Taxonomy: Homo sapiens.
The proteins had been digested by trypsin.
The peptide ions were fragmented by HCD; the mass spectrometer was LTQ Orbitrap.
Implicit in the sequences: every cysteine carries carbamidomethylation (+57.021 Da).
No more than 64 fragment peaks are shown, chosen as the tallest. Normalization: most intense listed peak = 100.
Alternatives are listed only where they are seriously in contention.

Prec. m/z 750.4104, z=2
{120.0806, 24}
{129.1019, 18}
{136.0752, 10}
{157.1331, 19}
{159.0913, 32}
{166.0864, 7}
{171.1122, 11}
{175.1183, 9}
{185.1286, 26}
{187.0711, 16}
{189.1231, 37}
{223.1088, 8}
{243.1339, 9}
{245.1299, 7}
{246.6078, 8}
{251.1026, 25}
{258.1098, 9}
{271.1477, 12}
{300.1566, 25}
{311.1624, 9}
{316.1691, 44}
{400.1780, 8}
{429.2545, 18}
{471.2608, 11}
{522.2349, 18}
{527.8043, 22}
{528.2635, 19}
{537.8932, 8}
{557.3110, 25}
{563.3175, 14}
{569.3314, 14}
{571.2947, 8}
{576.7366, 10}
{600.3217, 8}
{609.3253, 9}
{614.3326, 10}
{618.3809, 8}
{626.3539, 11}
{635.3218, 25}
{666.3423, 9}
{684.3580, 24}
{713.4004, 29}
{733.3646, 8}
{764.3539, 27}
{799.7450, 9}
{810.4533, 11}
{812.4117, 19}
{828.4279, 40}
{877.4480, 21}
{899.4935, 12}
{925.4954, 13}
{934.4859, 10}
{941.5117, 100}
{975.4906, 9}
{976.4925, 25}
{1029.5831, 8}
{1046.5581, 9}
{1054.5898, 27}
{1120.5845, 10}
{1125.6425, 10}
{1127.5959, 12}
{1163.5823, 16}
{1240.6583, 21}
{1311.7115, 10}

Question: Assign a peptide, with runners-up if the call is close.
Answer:
1. ALMLQGVDLLADAVA, almost certain

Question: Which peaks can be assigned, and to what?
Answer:
157.1331 a2
171.1122 y2-H2O
185.1286 b2
189.1231 y2
258.1098 ADA internal
300.1566 LAD internal
316.1691 b3
429.2545 b4
557.3110 b5
614.3326 b6
713.4004 b7
828.4279 b8
925.4954 y10-H2O
941.5117 b9
1054.5898 b10
1125.6425 b11
1240.6583 b12

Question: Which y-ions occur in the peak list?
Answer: y2.

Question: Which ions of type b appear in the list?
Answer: b2, b3, b4, b5, b6, b7, b8, b9, b10, b11 and b12.

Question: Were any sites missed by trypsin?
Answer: Zero.